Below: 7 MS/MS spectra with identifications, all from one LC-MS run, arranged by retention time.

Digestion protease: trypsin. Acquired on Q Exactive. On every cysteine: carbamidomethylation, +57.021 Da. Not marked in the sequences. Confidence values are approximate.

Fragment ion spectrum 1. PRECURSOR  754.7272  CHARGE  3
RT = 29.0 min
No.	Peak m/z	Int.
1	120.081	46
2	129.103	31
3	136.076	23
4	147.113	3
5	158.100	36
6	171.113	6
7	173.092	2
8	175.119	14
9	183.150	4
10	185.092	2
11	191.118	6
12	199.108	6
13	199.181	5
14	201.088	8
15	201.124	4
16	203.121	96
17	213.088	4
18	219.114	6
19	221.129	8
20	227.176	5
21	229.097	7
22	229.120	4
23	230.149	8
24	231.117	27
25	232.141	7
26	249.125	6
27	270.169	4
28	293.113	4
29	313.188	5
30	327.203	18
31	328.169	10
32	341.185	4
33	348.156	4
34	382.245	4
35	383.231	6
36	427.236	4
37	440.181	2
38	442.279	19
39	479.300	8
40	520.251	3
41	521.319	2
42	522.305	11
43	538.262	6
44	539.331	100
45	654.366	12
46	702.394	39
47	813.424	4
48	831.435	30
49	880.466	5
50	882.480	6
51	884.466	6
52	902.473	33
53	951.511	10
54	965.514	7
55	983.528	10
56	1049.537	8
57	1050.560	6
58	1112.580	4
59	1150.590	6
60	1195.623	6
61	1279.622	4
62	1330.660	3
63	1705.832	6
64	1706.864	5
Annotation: [(175.119, "y1 +R"), (232.141, "y2 +G"), (442.279, "y4 +PL"), (539.331, "y5 +P"), (270.169, "y5++"), (702.394, "y6 +Y"), (831.435, "y7 +E"), (902.473, "y8 +A"), (1049.537, "y9 +F"), (1150.590, "y10 +T"), (1279.622, "y11 +E"), (231.117, "b2 +MV"), (328.169, "b3 +P"), (654.366, "b6 +TKP"), (884.466, "b8 +MV"), (983.528, "b9 +V"), (1112.580, "b10 +E"), (522.305, "y5-NH3"), (813.424, "y7-H2O"), (1195.623, "b11-H2O"), (203.121, "a2"), (171.113, "int(LG)"), (173.092, "int(AE-CO)"), (191.118, "int(FA-CO)"), (199.108, "int(PT)"), (201.088, "int(AE)"), (201.124, "int(VE-CO)"), (219.114, "int(FA)"), (221.129, "int(TF-CO)"), (229.120, "int(VE)"), (230.149, "int(TK)"), (249.125, "int(TF)"), (293.113, "int(EY)"), (327.203, "int(PTK)"), (348.156, "int(FAE)"), (427.236, "int(PMVV)"), (120.081, "imm(F)"), (136.076, "imm(Y)")]
Top candidate: MVPTKPMVVETFAEYPPLGR (high, 99%)
Modifications: none
Chemical formula: C104H164N24O28S2
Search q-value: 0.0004
Neutral mass: 2261.160 Da

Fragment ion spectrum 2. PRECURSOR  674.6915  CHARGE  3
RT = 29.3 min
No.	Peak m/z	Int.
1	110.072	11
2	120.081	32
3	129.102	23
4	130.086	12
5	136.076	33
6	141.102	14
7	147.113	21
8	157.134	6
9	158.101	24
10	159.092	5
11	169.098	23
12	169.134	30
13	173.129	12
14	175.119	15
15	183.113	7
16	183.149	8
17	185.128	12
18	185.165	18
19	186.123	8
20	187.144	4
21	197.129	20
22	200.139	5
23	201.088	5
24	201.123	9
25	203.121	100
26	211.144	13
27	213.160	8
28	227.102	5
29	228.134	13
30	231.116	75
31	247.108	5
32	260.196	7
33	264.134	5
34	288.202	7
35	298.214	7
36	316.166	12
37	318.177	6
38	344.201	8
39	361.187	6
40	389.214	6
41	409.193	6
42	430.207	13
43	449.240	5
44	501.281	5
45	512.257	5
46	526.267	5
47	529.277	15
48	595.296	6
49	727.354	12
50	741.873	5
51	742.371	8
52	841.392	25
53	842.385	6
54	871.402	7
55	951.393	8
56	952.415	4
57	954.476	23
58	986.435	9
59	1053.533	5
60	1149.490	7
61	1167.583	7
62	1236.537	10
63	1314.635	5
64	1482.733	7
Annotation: [(147.113, "y1 +K"), (318.177, "y3 +GN"), (389.214, "y4 +A"), (526.267, "y5 +H"), (727.354, "y8 +GGS"), (841.392, "y9 +N"), (954.476, "y10 +I"), (1053.533, "y11 +V"), (1167.583, "y12 +N"), (1314.635, "y13 +F"), (1482.733, "y15 +PA"), (741.873, "y15++"), (231.116, "b2 +MV"), (344.201, "b3 +L"), (129.102, "y1-H2O"), (130.086, "y1-NH3"), (595.296, "y6-H2O"), (203.121, "a2"), (141.102, "int(PA-CO)"), (169.098, "int(PA)"), (169.134, "int(PV-CO)"), (183.149, "int(LP-CO)"), (185.165, "int(VL-CO)"), (197.129, "int(PV)"), (200.139, "int(IN-CO)"), (211.144, "int(LP)"), (213.160, "int(VL)"), (228.134, "int(IN)"), (316.166, "int(PAF)"), (361.187, "int(FNV)"), (430.207, "int(PAFN)"), (529.277, "int(PAFNV)"), (110.072, "imm(H)"), (120.081, "imm(F)"), (742.371, "y15++ isotope")]
Top candidate: MVLPVPAFNVINGGSHAGNK (high, 99%)
Modifications: none
Chemical formula: C90H144N26O25S
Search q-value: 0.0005
Neutral mass: 2021.053 Da

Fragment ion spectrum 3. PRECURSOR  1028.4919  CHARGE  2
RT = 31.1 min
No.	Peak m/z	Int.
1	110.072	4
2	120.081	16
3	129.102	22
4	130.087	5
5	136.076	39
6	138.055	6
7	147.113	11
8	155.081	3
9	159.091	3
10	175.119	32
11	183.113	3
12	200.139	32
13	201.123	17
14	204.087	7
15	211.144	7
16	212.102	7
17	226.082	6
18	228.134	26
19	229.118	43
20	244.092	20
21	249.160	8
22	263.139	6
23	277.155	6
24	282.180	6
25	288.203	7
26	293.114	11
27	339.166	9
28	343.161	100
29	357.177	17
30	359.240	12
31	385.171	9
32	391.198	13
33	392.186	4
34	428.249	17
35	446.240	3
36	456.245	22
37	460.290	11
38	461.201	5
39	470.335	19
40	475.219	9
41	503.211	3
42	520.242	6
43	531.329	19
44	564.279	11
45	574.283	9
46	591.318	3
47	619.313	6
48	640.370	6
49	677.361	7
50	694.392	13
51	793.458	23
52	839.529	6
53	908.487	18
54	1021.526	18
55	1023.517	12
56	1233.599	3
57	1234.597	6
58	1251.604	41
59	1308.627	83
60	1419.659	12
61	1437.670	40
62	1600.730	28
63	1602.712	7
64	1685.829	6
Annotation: [(175.119, "y1 +R"), (288.203, "y2 +I"), (359.240, "y3 +A"), (460.290, "y4 +T"), (531.329, "y5 +A"), (694.392, "y6 +Y"), (793.458, "y7 +V"), (908.487, "y8 +D"), (1023.517, "y9 +D"), (1251.604, "y11 +PM"), (1308.627, "y12 +G"), (1437.670, "y13 +E"), (1600.730, "y14 +Y"), (229.118, "b2 +VE"), (343.161, "b3 +N"), (456.245, "b4 +L"), (619.313, "b5 +Y"), (677.361, "y6-NH3"), (1233.599, "y11-H2O"), (1234.597, "y11-NH3"), (1419.659, "y13-H2O"), (201.123, "a2"), (428.249, "a4"), (591.318, "a5"), (155.081, "int(GP)"), (200.139, "int(NL-CO)"), (226.082, "int(EN-H2O)"), (228.134, "int(NL)"), (244.092, "int(EN)"), (249.160, "int(LY-CO)"), (263.139, "int(VY)"), (277.155, "int(LY)"), (293.114, "int(YE)"), (339.166, "int(ENL-H2O)"), (357.177, "int(ENL)"), (391.198, "int(NLY)"), (520.242, "int(ENLY)"), (136.076, "imm(Y)")]
Top candidate: VENLYEGPMDDVYATAIR (high, 99%)
Modifications: none
Chemical formula: C90H138N22O31S
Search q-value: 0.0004
Neutral mass: 2054.969 Da

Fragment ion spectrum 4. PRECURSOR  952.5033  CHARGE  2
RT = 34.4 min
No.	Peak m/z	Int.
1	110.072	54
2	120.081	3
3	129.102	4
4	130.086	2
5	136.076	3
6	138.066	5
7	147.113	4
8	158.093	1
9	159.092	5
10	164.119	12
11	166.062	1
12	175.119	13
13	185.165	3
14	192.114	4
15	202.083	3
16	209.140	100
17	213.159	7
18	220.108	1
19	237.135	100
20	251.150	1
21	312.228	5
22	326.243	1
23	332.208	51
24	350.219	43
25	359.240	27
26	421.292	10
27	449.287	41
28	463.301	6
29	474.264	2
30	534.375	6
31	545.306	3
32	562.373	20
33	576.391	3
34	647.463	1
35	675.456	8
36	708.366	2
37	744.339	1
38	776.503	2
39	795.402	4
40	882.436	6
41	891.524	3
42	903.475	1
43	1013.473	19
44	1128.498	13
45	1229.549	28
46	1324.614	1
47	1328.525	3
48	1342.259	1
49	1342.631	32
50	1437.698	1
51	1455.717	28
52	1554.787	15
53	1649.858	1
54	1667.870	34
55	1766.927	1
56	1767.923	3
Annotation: [(175.119, "y1 +R"), (359.240, "y3 +AL"), (474.264, "y4 +D"), (545.306, "y5 +A"), (708.366, "y6 +Y"), (795.402, "y7 +S"), (882.436, "y8 +S"), (1013.473, "y9 +M"), (1128.498, "y10 +D"), (1229.549, "y11 +T"), (1342.631, "y12 +L"), (1455.717, "y13 +I"), (1554.787, "y14 +V"), (1667.870, "y15 +L"), (1766.927, "y16 +V"), (237.135, "b2 +HV"), (350.219, "b3 +L"), (449.287, "b4 +V"), (562.373, "b5 +I"), (675.456, "b6 +L"), (776.503, "b7 +T"), (891.524, "b8 +D"), (158.093, "y1-NH3"), (1324.614, "y12-H2O"), (1437.698, "y13-H2O"), (1649.858, "y15-H2O"), (332.208, "b3-H2O"), (209.140, "a2"), (421.292, "a4"), (534.375, "a5"), (647.463, "a6"), (185.165, "int(VL-CO)"), (213.159, "int(VL)"), (312.228, "int(VLV)"), (326.243, "int(LVI)"), (110.072, "imm(H)"), (136.076, "imm(Y)")]
Top candidate: HVLVILTDMSSYADALR (high, 99%)
Modifications: none
Chemical formula: C84H138N22O26S
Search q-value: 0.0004
Neutral mass: 1902.992 Da

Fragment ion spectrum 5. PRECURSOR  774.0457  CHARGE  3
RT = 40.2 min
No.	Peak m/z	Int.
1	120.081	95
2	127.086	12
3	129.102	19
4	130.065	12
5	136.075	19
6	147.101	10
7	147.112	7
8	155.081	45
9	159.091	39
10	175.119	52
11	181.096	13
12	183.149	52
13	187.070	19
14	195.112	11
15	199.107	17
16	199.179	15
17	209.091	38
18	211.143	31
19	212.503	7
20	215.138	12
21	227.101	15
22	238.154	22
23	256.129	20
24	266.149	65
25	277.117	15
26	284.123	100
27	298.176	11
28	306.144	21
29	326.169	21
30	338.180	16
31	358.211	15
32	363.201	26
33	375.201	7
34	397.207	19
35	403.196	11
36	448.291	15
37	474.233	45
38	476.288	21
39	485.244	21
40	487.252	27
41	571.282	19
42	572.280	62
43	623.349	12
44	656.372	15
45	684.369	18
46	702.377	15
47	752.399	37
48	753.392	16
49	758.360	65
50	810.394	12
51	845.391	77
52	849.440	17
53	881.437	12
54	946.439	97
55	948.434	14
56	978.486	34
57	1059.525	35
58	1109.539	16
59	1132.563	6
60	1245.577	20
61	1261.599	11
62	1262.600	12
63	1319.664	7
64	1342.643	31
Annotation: [(175.119, "y1 +R"), (338.180, "y2 +Y"), (485.244, "y3 +F"), (572.280, "y4 +S"), (758.360, "y5 +W"), (845.391, "y6 +S"), (946.439, "y7 +T"), (1059.525, "y8 +L"), (1245.577, "y10 +GE"), (1342.643, "y11 +P"), (227.101, "b2 +EP"), (702.377, "b7"), (849.440, "b8 +F"), (978.486, "b9 +E"), (1132.563, "b11 +PG"), (1261.599, "b12 +E"), (209.091, "b2-H2O"), (306.144, "b3-H2O"), (403.196, "b4-H2O"), (474.233, "b5-H2O"), (571.282, "b6-H2O"), (684.369, "b7-H2O"), (199.107, "a2"), (127.086, "int(PG-CO)"), (155.081, "int(PG)"), (183.149, "int(PL-CO)"), (187.070, "int(GE)"), (195.112, "int(PP)"), (211.143, "int(PL)"), (215.138, "int(LT)"), (266.149, "int(PPA)"), (277.117, "int(FE)"), (284.123, "int(EPG)"), (358.211, "int(PLF)"), (363.201, "int(PPPA)"), (397.207, "int(PGEL)"), (487.252, "int(PLFE)"), (623.349, "int(PPAPLF)"), (120.081, "imm(F)"), (136.075, "imm(Y)"), (159.091, "imm(W)"), (1262.600, "b12 isotope")]
Top candidate: EPPPAPLFEPGELTSWSFYR (high, 99%)
Modifications: none
Chemical formula: C111H154N24O31
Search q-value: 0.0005
Protein: Plasma membrane major intrinsic protein (PIP1, Q1PCE6)
Neutral mass: 2319.115 Da

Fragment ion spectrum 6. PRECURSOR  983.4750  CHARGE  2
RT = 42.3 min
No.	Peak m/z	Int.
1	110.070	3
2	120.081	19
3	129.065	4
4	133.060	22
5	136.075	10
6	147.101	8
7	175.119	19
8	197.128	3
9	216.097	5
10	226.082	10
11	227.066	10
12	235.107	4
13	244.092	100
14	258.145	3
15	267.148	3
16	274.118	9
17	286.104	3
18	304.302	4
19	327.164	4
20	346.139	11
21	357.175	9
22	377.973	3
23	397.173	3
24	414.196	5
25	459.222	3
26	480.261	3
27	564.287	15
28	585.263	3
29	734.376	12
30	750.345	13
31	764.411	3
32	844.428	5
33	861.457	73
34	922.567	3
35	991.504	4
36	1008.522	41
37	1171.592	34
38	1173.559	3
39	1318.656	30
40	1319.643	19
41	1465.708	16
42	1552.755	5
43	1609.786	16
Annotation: [(175.119, "y1 +R"), (564.287, "y4 +NFQ"), (764.411, "y6 +SI"), (861.457, "y7 +P"), (1008.522, "y8 +F"), (1171.592, "y9 +Y"), (1318.656, "y10 +F"), (1465.708, "y11 +F"), (1552.755, "y12 +S"), (1609.786, "y13 +G"), (244.092, "b2 +DQ"), (357.175, "b3 +I"), (414.196, "b4 +G"), (844.428, "y7-NH3"), (991.504, "y8-NH3"), (226.082, "b2-H2O"), (227.066, "b2-NH3"), (397.173, "b4-NH3"), (216.097, "a2"), (235.107, "int(SF)"), (258.145, "int(IGS)"), (120.081, "imm(F)"), (136.075, "imm(Y)")]
Top candidate: DQIGSFFYFPSINFQR (high, 99%)
Modifications: none
Chemical formula: C94H128N22O25
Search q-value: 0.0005
Neutral mass: 1964.935 Da

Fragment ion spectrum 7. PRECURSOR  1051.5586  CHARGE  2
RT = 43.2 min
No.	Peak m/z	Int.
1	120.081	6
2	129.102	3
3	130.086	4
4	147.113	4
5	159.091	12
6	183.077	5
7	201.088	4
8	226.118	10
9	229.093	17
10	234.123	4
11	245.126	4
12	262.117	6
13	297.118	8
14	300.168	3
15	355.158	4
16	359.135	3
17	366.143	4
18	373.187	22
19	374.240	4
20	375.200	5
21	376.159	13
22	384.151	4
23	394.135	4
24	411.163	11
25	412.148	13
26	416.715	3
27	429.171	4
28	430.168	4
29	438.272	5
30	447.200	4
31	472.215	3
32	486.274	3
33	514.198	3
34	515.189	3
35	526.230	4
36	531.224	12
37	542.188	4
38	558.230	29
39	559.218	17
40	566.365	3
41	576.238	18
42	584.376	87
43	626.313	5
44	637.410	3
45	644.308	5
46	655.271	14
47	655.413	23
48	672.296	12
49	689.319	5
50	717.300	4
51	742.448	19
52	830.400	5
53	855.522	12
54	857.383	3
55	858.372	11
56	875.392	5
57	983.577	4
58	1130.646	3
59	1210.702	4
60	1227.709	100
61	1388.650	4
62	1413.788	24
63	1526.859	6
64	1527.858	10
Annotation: [(147.113, "y1 +K"), (374.240, "y4 +GGL"), (584.376, "y6 +PL"), (655.413, "y7 +A"), (742.448, "y8 +S"), (855.522, "y9 +L"), (983.577, "y10 +Q"), (1130.646, "y11 +F"), (1227.709, "y12 +P"), (1413.788, "y13 +W"), (1526.859, "y14 +L"), (201.088, "b2 +EA"), (429.171, "b4 +NN"), (576.238, "b5 +F"), (689.319, "b6 +L"), (875.392, "b7 +W"), (129.102, "y1-H2O"), (130.086, "y1-NH3"), (1210.702, "y12-NH3"), (183.077, "b2-H2O"), (297.118, "b3-H2O"), (411.163, "b4-H2O"), (412.148, "b4-NH3"), (558.230, "b5-H2O"), (559.218, "b5-NH3"), (672.296, "b6-NH3"), (857.383, "b7-H2O"), (858.372, "b7-NH3"), (229.093, "int(NN)"), (234.123, "int(NF-CO)"), (245.126, "int(PF)"), (262.117, "int(NF)"), (300.168, "int(LW)"), (373.187, "int(PFQ)"), (375.200, "int(NFL)"), (376.159, "int(NNF)"), (438.272, "int(PLGGL)"), (447.200, "int(ANNF)"), (120.081, "imm(F)"), (159.091, "imm(W)"), (1527.858, "y14 isotope")]
Top candidate: EANNFLWPFQLSAPLGGLK (high, 99%)
Modifications: none
Chemical formula: C100H148N24O26
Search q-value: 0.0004
Neutral mass: 2101.103 Da